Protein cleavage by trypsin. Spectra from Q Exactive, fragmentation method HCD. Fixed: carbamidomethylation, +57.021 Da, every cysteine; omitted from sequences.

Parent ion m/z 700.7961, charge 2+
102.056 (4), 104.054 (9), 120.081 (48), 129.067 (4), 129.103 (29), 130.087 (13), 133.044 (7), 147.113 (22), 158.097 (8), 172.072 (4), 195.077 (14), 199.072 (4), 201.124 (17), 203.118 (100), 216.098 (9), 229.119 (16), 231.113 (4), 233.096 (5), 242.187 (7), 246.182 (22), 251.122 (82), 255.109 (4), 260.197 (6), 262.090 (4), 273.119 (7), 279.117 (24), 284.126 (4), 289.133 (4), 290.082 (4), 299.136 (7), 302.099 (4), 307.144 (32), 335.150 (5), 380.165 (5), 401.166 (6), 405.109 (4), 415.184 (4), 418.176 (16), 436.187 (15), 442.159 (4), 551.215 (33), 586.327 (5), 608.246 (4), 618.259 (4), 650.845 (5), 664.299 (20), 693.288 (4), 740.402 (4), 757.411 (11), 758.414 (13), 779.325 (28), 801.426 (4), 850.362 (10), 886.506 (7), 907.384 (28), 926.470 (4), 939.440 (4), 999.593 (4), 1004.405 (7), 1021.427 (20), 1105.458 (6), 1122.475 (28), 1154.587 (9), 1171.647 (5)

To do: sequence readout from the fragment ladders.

Precursor neutral mass is 1399.578 Da (m/z 700.7961, charge state 2+).

From the C-terminus, the y series, with water plus one proton (19.018) as its origin:
y1 147.113: +128.095 = K
y2 307.144: +160.031 = C(+57.02)
y3 436.187: +129.043 = E
y4 551.215: +115.028 = D
y5 664.299: +113.084 = L/I
y6 779.325: +115.026 = D
y(n) 907.384: +128.059 = a gap that could be Q, or A + G
y(n) 1021.427: +114.043 = N
y(n) 1122.475: +101.048 = T
Last y ion to MH+: 278.11 = a gap that could be D + Y, or F + M

b-ion ladder, read starting at the N-terminus, from a single proton (1.007):
b2 279.117: +278.110 = a gap that could be D + Y, or F + M
b3 380.165: +101.048 = T

Result: [gap 278.110]TN[gap 128.059]DLDECK, incomplete where a mass is shown. L = Leu or Ile.

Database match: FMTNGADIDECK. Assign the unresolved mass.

- FM: calculated 278.109, observed 278.110
- GA: calculated 128.059, observed 128.059
Peptide mass: 1399.575 Da (calculated).

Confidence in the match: 99%
Explained peaks: 102.056 immonium E | 104.054 immonium M | 120.081 immonium F | 129.067 internal-GA | 129.103 y1-H2O | 130.087 y1-NH3 | 133.044 immonium C(cam) | 147.113 y1 | 172.072 internal-NG | 201.124 internal-DI-CO | 216.098 internal-TN | 229.119 internal-DI | 233.096 internal-MT | 251.122 a2 | 255.109 internal-TNG-H2O | 273.119 internal-TNG | 279.117 b2 | 289.133 y2-H2O | 290.082 internal-EC | 307.144 y2 | 380.165 b3 | 405.109 internal-DEC | 415.184 internal-ADID | 418.176 y3-H2O | 436.187 y3 | 551.215 y4 | 618.259 y11-H2O^2+ | 664.299 y5 | 779.325 y6 | 907.384 y8 | 1004.405 y9-NH3 | 1021.427 y9 | 1105.458 y10-NH3 | 1122.475 y10